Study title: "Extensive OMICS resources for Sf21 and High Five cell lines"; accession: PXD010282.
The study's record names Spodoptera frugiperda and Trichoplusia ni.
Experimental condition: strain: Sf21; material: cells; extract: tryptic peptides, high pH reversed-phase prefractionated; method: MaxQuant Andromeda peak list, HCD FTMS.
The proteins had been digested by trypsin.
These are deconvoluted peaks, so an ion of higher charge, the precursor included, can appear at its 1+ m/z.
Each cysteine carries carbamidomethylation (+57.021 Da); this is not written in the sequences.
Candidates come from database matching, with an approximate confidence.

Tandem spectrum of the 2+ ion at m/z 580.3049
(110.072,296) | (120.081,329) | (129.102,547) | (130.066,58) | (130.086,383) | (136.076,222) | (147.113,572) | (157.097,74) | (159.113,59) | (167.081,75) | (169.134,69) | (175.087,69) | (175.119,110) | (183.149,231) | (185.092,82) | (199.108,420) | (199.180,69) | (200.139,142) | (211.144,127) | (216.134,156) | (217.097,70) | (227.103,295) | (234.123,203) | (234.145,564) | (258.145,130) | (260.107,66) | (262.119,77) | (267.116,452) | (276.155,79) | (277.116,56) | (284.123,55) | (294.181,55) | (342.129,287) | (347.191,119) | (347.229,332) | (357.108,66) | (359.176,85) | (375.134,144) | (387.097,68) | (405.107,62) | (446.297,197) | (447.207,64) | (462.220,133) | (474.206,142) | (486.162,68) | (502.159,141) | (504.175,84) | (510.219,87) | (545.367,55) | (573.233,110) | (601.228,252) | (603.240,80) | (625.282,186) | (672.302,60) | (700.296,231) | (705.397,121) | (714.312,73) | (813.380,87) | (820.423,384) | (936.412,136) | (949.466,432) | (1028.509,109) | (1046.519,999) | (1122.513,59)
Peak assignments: {"y1-H2O+": 129.102, "y1-NH3+": 130.086, "y1+": 147.113, "a2+": 183.149, "PE-CO internal": 199.108, "b2+": 211.144, "y2-H2O+": 216.134, "PE internal": 227.103, "y2+": 234.145, "CV internal": 260.107, "PED internal": 342.129, "y3+": 347.229, "CVV internal": 359.176, "DCV internal": 375.134, "EDC-H2O internal": 387.097, "EDC internal": 405.107, "y4+": 446.297, "PEDC internal": 502.159, "EDCV internal": 504.175, "y5+": 545.367, "PEDCV internal": 601.228, "PEDCVV internal": 700.296, "y6+": 705.397, "b6+": 714.312, "b7+": 813.380, "y7+": 820.423, "y8+": 949.466, "y9-H2O+": 1028.509, "y9+": 1046.519}
Candidates, best first:
- LPEDCVVLSK	confident, 99%
Mods: only the fixed ones | Formula: C50H86N12O17S | Error: -0.2 ppm | Matched intensity: 64% | Cleavages seen: 9 of 9 | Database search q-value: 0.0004 | Protein match: Translation machinery-associated protein 16 homolog (LOC118274743, A0A9R0EQ04) | Organism: Spodoptera frugiperda | Observed mass: 1158.595 Da | Residues whose order the peaks leave open: none